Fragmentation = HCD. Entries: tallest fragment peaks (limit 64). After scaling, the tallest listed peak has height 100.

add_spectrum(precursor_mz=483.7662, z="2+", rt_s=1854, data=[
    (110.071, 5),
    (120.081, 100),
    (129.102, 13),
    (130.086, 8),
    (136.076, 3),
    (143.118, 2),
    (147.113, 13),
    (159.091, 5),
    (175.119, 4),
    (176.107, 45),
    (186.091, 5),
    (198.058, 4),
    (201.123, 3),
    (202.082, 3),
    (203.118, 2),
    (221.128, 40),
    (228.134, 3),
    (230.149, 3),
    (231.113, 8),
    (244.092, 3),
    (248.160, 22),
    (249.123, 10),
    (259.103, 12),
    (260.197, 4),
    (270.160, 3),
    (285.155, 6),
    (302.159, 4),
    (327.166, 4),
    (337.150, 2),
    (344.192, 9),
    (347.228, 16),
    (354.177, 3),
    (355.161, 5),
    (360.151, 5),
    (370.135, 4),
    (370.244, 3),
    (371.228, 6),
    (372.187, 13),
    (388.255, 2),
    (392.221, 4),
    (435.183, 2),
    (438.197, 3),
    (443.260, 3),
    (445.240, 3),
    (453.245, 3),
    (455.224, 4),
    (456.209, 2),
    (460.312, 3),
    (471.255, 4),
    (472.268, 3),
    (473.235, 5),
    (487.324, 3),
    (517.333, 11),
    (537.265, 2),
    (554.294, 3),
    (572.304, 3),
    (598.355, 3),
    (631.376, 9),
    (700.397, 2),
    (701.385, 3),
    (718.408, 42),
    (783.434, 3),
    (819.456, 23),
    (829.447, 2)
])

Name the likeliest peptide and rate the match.
- FTSNGLVTK (confidence 0.99)

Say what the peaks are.
120.081 is immonium F, 129.102 is y1-H2O+, 130.086 is y1-NH3+, 147.113 is y1+, 201.123 is internal-VT, 202.082 is internal-SN, 221.128 is a2+, 230.149 is y2-H2O+, 231.113 is b2-H2O+, 248.160 is y2+, 249.123 is b2+, 259.103 is internal-SNG, 285.155 is internal-NGL, 347.228 is y3+, 360.151 is internal-TSNG, 371.228 is internal-GLVT, 372.187 is internal-SNGL, 460.312 is y4+, 517.333 is y5+, 631.376 is y6+, 700.397 is y7-H2O+, 701.385 is y7-NH3+, 718.408 is y7+, 819.456 is y8+

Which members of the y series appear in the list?
y1, y2, y3, y4, y5, y6, y7 and y8.

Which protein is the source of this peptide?
Cytoplasmic dynein 1 heavy chain 1 (DYNC1H1, Q14204), residues 2427 to 2435.